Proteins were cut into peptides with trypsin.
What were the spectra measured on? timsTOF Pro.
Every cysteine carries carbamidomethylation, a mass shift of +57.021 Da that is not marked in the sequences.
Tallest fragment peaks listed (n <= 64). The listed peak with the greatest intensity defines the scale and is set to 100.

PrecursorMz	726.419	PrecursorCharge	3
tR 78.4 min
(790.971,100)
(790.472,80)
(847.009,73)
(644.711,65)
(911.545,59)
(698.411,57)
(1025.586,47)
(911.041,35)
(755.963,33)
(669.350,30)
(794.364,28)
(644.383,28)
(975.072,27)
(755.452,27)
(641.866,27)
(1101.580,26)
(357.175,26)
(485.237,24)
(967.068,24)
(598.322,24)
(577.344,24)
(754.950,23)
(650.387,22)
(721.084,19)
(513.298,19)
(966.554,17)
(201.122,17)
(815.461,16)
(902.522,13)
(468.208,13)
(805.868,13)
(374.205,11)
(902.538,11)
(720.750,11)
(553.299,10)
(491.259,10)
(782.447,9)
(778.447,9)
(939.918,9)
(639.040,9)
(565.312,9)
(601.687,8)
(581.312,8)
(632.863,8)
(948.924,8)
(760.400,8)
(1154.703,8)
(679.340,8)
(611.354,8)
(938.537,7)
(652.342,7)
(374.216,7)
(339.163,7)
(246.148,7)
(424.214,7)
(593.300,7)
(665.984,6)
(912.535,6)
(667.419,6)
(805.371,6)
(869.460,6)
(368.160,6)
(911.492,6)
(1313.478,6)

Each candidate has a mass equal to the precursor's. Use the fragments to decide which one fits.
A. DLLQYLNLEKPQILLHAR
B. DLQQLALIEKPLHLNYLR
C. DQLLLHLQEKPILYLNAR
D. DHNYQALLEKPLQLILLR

B, which is DLQQLALIEKPLHLNYLR.

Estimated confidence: almost certain, 99%
Fragment annotation: [(790.971, "y13++ 13C"), (790.472, "y13++"), (847.009, "y14++"), (911.545, "y15++ 13C"), (698.411, "y11++"), (1025.586, "y8+"), (911.041, "y15++"), (669.350, "b6+"), (975.072, "y16++"), (755.452, "y12++ 13C"), (641.866, "y10++"), (357.175, "b3+"), (485.237, "b4+"), (598.322, "b5+"), (577.344, "y9++"), (754.950, "y12++"), (650.387, "y16+++"), (721.084, "p-NH3+++ 13C"), (513.298, "y8++"), (966.554, "y16-NH3++"), (201.122, "a2+"), (815.461, "y6+"), (902.522, "y15-NH3++"), (468.208, "b4-NH3+"), (720.750, "p-NH3+++"), (782.447, "b7+"), (565.312, "y4+"), (632.863, "y10-H2O++"), (652.342, "b6-NH3+"), (339.163, "b3-H2O+"), (911.492, "y7-NH3+")]